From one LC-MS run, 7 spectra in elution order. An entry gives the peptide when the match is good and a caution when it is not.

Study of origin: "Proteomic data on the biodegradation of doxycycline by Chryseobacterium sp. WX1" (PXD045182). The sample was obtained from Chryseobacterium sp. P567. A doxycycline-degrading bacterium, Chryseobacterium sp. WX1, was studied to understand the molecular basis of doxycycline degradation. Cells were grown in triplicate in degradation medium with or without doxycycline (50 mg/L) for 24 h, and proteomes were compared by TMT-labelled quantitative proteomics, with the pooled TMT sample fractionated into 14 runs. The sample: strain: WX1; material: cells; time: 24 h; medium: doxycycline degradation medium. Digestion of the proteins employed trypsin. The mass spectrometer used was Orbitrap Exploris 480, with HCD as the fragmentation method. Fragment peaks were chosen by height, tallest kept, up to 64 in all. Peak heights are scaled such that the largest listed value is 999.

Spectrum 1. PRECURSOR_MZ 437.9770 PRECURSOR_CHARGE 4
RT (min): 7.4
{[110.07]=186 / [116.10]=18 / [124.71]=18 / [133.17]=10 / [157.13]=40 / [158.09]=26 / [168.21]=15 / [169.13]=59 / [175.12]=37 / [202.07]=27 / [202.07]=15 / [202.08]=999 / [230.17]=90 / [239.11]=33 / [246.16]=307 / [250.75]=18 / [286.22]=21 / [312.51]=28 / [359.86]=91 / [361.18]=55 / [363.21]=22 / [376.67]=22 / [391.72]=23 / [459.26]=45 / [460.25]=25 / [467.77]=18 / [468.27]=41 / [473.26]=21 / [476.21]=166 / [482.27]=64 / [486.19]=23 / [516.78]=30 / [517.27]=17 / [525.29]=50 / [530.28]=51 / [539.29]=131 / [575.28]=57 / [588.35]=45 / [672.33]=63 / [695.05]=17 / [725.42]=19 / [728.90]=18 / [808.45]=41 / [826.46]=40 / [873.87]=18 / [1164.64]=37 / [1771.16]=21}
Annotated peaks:
| m/z | ion |
|---|---|
| 110.07 | imm(H) |
| 158.09 | y1-17 |
| 175.12 | y1 |
| 230.17 | tag ion |
| 239.11 | int HT |
| 246.16 | y2 |
| 359.86 | b7(3+) |
| 361.18 | y3 |
| 363.21 | b4(2+) |
| 473.26 | b6-18(2+) |
| 476.21 | y4 |
| 482.27 | b6(2+) |
| 530.28 | b7-18(2+) |
| 539.29 | b7(2+) |
| 575.28 | y5 |
| 588.35 | b3 |
| 672.33 | y6 |
| 725.42 | b4 |
| 808.45 | b5-18 |
| 826.46 | b5 |
Ranked matches:
#1 K[TMT6plex]TEHTHNPVDDAR (60%)
#2 [TMT6plex]-KTEHTHNPVDDAR (35%)
Too few site-determining ions to place the modification firmly.
From protein: Exonuclease (AOB46_20425, A0A0N0IU74)

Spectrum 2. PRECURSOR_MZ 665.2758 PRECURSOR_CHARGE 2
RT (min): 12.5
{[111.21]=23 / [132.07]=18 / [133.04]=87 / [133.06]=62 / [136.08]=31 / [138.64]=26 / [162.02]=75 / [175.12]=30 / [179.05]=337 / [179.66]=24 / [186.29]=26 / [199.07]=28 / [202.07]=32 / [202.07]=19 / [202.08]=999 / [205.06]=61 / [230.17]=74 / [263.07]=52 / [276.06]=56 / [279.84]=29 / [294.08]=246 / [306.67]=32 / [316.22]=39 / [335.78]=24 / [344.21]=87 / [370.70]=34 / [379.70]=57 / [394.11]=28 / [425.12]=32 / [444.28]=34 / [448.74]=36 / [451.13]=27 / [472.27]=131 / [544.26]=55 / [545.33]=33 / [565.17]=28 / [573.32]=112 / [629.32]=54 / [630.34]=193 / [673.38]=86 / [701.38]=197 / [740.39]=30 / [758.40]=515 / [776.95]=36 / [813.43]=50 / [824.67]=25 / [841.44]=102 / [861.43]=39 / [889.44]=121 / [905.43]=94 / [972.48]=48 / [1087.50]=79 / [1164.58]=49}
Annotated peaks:
| m/z | ion |
|---|---|
| 133.04 | imm(C(cam)) |
| 179.05 | y1 |
| 205.06 | int GM[Oxidation] |
| 230.17 | tag ion |
| 276.06 | y2-18 |
| 294.08 | y2 |
| 316.22 | a1 |
| 344.21 | b1 |
| 394.11 | int M[Oxidation]MD |
| 425.12 | y3 |
| 444.28 | a2 |
| 451.13 | int GM[Oxidation]MD |
| 472.27 | b2 |
| 545.33 | a3 |
| 573.32 | b3 |
| 630.34 | b4 |
| 673.38 | a5 |
| 701.38 | b5 |
| 740.39 | b6-18 |
| 758.40 | b6 |
| 841.44 | b7-64 |
| 905.43 | b7 |
| 972.48 | b8-64 |
| 1087.50 | b9-64 |
Ranked matches:
#1 [TMT6plex]-NQTGAGM[Oxidation]MDC[Carbamidomethyl] (70%)
#2 [TMT6plex]-NQTGAGMM[Oxidation]DC[Carbamidomethyl] (25%)
Too few site-determining ions to place the modification firmly.

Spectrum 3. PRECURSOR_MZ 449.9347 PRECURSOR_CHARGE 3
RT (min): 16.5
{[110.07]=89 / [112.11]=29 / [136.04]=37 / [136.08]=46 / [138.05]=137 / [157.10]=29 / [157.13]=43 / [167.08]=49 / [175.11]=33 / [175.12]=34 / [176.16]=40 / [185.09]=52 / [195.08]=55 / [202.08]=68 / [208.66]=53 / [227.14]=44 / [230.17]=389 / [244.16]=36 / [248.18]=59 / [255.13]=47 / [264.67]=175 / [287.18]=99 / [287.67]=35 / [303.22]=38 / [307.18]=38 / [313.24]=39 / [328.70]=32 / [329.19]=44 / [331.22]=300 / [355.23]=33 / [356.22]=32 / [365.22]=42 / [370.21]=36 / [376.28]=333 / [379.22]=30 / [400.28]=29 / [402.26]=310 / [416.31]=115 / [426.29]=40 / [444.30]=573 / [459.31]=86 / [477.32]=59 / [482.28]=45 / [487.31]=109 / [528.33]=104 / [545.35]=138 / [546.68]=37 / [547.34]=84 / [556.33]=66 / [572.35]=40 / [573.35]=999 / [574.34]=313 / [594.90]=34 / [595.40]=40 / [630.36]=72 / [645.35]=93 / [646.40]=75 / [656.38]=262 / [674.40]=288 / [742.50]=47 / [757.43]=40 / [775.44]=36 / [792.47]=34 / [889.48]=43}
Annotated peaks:
| m/z | ion |
|---|---|
| 157.10 | int T[Dehydrated]T-28 |
| 167.08 | int T[Dehydrated]T-18 |
| 185.09 | int T[Dehydrated]T |
| 230.17 | tag ion |
| 287.18 | y3-18(2+) |
| 287.67 | y3-17(2+) |
| 303.22 | a1 |
| 331.22 | b1 |
| 376.28 | y1 |
| 379.22 | y5-18(2+) |
| 416.31 | a2 |
| 426.29 | b2-18 |
| 444.30 | b2 |
| 459.31 | y2-18 |
| 477.32 | y2 |
| 545.35 | a3 |
| 573.35 | b3 |
| 574.34 | y3-17 |
| 656.38 | b4 |
| 674.40 | prec(2+) |
| 757.43 | b5 |
| 775.44 | y5 |
Ranked matches:
#1 [TMT6plex]-TIET[Dehydrated]TNTK[TMT6plex] (85%)
#2 another sequence or form (15%)
From protein: ATP-binding cassette domain-containing protein (EU348_13405, A0A411DP97)

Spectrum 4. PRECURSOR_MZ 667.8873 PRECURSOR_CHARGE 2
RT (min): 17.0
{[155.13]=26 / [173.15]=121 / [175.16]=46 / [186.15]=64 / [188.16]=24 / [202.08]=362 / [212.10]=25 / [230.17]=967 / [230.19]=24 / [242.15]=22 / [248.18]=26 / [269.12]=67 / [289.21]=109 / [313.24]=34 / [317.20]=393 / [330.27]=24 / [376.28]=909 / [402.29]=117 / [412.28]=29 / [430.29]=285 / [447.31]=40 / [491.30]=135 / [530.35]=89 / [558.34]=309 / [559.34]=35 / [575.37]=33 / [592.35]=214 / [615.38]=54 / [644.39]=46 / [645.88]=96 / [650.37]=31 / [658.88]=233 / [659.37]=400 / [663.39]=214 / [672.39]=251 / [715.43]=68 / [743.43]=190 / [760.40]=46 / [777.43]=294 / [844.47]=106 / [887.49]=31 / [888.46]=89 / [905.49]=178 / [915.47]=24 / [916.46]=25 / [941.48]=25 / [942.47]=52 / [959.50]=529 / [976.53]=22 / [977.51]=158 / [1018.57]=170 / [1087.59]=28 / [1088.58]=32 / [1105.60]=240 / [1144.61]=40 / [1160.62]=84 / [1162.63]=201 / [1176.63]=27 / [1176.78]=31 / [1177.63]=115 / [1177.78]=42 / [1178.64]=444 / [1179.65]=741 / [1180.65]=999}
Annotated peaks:
| m/z | ion |
|---|---|
| 230.17 | tag ion |
| 242.15 | int LQ |
| 289.21 | a1 |
| 317.20 | b1 |
| 376.28 | y1 |
| 402.29 | a2 |
| 412.28 | b2-18 |
| 430.29 | b2 |
| 491.30 | y2 |
| 530.35 | a3 |
| 558.34 | b3 |
| 592.35 | y3 |
| 644.39 | a4 |
| 658.88 | prec-18(2+) |
| 659.37 | prec-17(2+) |
| 663.39 | y4 |
| 672.39 | b4 |
| 715.43 | a5 |
| 743.43 | b5 |
| 760.40 | y5-17 |
| 777.43 | y5 |
| 844.47 | b6 |
| 888.46 | y6-17 |
| 905.49 | y6 |
| 941.48 | b7-18 |
| 942.47 | b7-17 |
| 959.50 | b7 |
| 1018.57 | y7 |
Ranked matches:
#1 [TMT6plex]-SLQNATDK[TMT6plex] (99%)
From protein: YtxH domain-containing protein (EU348_21415, A0A411DTF5)

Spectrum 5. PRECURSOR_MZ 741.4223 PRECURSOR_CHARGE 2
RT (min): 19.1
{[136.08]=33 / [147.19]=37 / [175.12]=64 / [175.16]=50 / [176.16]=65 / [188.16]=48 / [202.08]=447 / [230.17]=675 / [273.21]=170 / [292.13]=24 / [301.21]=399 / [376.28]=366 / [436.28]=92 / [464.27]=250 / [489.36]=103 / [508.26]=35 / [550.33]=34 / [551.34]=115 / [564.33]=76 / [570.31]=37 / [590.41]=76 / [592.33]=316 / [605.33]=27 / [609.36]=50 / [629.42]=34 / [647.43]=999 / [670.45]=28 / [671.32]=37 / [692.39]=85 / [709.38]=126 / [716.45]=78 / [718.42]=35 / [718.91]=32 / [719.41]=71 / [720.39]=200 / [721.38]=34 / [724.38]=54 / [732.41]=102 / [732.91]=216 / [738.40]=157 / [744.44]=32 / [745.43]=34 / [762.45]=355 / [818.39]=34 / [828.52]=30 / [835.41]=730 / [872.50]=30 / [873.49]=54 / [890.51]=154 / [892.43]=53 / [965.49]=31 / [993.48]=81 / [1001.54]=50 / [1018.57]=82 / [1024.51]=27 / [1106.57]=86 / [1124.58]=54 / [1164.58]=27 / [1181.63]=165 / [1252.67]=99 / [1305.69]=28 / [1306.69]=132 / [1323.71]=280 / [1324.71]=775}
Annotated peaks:
| m/z | ion |
|---|---|
| 136.08 | imm(Y) |
| 230.17 | tag ion |
| 273.21 | a1 |
| 292.13 | int YQ |
| 301.21 | b1 |
| 376.28 | y1 |
| 436.28 | a2 |
| 464.27 | b2 |
| 489.36 | y2 |
| 564.33 | a3 |
| 590.41 | y3 |
| 592.33 | b3 |
| 629.42 | y4-18 |
| 647.43 | y4 |
| 692.39 | a4 |
| 720.39 | b4 |
| 732.41 | prec-18(2+) |
| 732.91 | prec-17(2+) |
| 744.44 | y5-18 |
| 745.43 | y5-17 |
| 762.45 | y5 |
| 818.39 | b5-17 |
| 835.41 | b5 |
| 872.50 | y6-18 |
| 873.49 | y6-17 |
| 890.51 | y6 |
| 892.43 | b6 |
| 965.49 | a7 |
| 993.48 | b7 |
| 1001.54 | y7-17 |
| 1018.57 | y7 |
| 1106.57 | b8 |
| 1181.63 | y8 |
Ranked matches:
#1 [TMT6plex]-AYQQN[Deamidated]GTIK[TMT6plex] (50%)
#2 [TMT6plex]-AYQQN[Deamidated]GTLK[TMT6plex] (50%)
Mass alone cannot separate the I and L versions.

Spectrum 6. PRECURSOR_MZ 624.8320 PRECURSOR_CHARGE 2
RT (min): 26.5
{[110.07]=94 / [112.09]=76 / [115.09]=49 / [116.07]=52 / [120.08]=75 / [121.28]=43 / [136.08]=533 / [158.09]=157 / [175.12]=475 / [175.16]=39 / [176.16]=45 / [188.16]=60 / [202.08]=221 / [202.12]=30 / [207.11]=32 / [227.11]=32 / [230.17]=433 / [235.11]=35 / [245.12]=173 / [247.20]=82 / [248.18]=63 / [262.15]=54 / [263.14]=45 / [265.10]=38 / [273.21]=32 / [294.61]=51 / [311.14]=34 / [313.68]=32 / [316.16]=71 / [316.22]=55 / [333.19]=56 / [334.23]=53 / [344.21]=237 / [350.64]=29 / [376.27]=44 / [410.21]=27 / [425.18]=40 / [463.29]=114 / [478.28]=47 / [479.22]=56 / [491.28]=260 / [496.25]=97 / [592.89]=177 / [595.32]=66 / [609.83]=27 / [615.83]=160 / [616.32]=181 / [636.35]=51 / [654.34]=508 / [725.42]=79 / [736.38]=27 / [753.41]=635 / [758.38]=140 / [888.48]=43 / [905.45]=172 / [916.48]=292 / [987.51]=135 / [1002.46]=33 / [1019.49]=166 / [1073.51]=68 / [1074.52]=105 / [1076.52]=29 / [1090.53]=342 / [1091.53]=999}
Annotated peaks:
| m/z | ion |
|---|---|
| 112.09 | imm(R-17) |
| 120.08 | imm(F) |
| 136.08 | imm(Y) |
| 158.09 | y1-17 |
| 175.12 | y1 |
| 207.11 | int YA-28 |
| 230.17 | tag ion |
| 235.11 | int YA |
| 245.12 | y2-17 |
| 262.15 | y2 |
| 263.14 | int YV |
| 311.14 | int FY |
| 316.16 | y3-17 |
| 316.22 | a1 |
| 333.19 | y3 |
| 344.21 | b1 |
| 410.21 | int FYV |
| 463.29 | a2 |
| 479.22 | y4-17 |
| 491.28 | b2 |
| 496.25 | y4 |
| 595.32 | y5 |
| 615.83 | prec-18(2+) |
| 616.32 | prec-17(2+) |
| 654.34 | b3 |
| 725.42 | a4 |
| 736.38 | b4-17 |
| 753.41 | b4 |
| 758.38 | y6 |
| 888.48 | a5 |
| 905.45 | y7 |
| 916.48 | b5 |
| 987.51 | b6 |
Ranked matches:
#1 [TMT6plex]-NFYVYASR (99%)

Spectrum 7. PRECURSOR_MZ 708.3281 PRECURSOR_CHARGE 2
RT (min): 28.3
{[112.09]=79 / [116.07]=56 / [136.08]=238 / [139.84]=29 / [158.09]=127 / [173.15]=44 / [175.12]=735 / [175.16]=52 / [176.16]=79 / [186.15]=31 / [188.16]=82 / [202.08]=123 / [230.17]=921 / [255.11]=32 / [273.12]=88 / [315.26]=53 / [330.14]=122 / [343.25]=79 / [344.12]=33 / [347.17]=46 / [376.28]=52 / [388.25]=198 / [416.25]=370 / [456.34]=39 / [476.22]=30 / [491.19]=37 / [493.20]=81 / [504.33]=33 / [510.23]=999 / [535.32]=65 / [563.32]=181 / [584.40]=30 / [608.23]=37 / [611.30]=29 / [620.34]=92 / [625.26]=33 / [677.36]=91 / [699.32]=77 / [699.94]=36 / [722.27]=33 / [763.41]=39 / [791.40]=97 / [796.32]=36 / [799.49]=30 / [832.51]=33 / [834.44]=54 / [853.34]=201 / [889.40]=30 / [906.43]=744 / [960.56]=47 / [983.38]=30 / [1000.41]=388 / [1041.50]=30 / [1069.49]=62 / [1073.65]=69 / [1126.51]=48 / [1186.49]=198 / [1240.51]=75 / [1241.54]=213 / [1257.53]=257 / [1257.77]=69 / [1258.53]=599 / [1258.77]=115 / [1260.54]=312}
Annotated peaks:
| m/z | ion |
|---|---|
| 112.09 | imm(R-17) |
| 136.08 | imm(Y) |
| 158.09 | y1-17 |
| 175.12 | y1 |
| 230.17 | tag ion |
| 273.12 | y2-17 |
| 330.14 | y3-17 |
| 344.12 | int GGND |
| 347.17 | y3 |
| 388.25 | a1 |
| 416.25 | b1 |
| 493.20 | y4-17 |
| 510.23 | y4 |
| 535.32 | a2 |
| 563.32 | b2 |
| 608.23 | y5-17 |
| 620.34 | b3 |
| 625.26 | y5 |
| 677.36 | b4 |
| 699.32 | prec-18(2+) |
| 722.27 | y6-17 |
| 763.41 | a5 |
| 791.40 | b5 |
| 796.32 | y7 |
| 853.34 | y8 |
| 889.40 | b6-17 |
| 906.43 | b6 |
| 983.38 | y9-17 |
| 1000.41 | y9 |
| 1041.50 | a7 |
| 1069.49 | b7 |
| 1126.51 | b8 |
| 1241.54 | b9 |
Ranked matches:
#1 [TMT6plex]-WFGGNDYGDR (99%)